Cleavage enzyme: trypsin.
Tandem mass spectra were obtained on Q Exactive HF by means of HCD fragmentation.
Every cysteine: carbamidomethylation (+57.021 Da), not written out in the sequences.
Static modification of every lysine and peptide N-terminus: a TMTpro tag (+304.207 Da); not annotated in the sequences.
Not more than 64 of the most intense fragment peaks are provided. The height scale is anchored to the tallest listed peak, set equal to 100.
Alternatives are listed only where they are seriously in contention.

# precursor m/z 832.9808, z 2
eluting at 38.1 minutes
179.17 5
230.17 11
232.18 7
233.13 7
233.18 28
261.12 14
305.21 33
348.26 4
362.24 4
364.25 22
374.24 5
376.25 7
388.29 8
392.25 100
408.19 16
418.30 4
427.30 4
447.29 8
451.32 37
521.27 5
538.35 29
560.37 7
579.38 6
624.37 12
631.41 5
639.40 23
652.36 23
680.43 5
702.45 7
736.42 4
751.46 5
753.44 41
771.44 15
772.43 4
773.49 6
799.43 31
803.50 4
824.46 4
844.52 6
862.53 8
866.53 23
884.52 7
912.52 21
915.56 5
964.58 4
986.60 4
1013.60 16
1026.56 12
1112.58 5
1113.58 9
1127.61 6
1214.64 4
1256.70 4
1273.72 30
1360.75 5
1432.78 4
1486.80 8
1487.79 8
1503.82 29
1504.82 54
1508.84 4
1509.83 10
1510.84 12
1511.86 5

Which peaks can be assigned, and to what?
451.32 -> y1 +K | 538.35 -> y2 +S | 639.40 -> y3 +T | 753.44 -> y4 +N | 866.53 -> y5 +I | 1013.60 -> y6 +F | 1273.72 -> y8 +PY | 392.25 -> b1 +S | 652.36 -> b3 +PY | 799.43 -> b4 +F | 912.52 -> b5 +I | 1026.56 -> b6 +N | 1127.61 -> b7 +T | 1214.64 -> b8 +S | 736.42 -> y4-NH3 | 1256.70 -> y8-NH3 | 364.25 -> a1 | 624.37 -> a3 | 771.44 -> a4 | 884.52 -> a5 | 824.46 -> parent-NH3^2 | 233.13 -> internal-PY-CO | 261.12 -> internal-PY | 408.19 -> internal-PYF | 521.27 -> internal-PYFI | 305.21 -> cleaved tag

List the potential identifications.
SPYFINTSK
Certainty: 99%

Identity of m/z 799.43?
The ion observed at m/z 799.43 is b4. It represents the first 4 residues (SPYF), charge 1+.

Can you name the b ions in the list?
b1, b3, b4, b5, b6, b7 and b8.

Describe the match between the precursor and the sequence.
The error is +2.4 ppm, given a calculated m/z of 832.9788.

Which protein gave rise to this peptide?
60 kDa heat shock protein, mitochondrial (HSPD1, P10809), residues 225 to 233.